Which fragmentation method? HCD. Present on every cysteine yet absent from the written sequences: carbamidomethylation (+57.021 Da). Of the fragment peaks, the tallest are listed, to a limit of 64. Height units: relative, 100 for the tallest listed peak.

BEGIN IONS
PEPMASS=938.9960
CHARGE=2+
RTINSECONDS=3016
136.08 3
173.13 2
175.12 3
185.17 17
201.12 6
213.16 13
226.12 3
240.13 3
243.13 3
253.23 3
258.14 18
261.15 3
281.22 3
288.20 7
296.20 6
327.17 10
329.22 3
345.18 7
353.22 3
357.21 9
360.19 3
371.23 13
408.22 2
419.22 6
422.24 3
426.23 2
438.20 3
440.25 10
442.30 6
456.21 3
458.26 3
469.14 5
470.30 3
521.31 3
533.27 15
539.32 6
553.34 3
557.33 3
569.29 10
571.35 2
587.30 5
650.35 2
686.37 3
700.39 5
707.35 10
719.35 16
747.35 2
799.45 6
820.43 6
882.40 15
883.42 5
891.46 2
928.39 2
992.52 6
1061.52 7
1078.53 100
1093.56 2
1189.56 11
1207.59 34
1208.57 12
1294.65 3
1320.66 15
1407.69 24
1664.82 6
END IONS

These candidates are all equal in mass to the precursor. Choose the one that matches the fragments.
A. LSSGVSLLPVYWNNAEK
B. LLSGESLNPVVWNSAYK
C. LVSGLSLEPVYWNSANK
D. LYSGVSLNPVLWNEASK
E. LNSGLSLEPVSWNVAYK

Candidate C.

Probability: 99%
Fragment annotation: 136.08 imm Y; 173.13 LS-CO internal; 185.17 a(2); 201.12 LS internal; 213.16 b(2); 240.13 SGL-H2O internal; 243.13 LE internal; 258.14 SGL internal; 261.15 y(2); 329.22 a(4); 345.18 SGLS internal; 357.21 b(4); 360.19 PVY internal; 371.23 GLSL internal; 419.22 y(4); 442.30 a(5); 470.30 b(5); 533.27 y(5); 539.32 b(6)-H2O; 557.33 b(6); 719.35 y(6); 747.35 PVYWNS internal; 799.45 b(8); 882.40 y(7); 1061.52 y(9)-NH3; 1078.53 y(9); 1189.56 y(10)-H2O; 1207.59 y(10); 1320.66 y(11); 1407.69 y(12); 1664.82 y(15)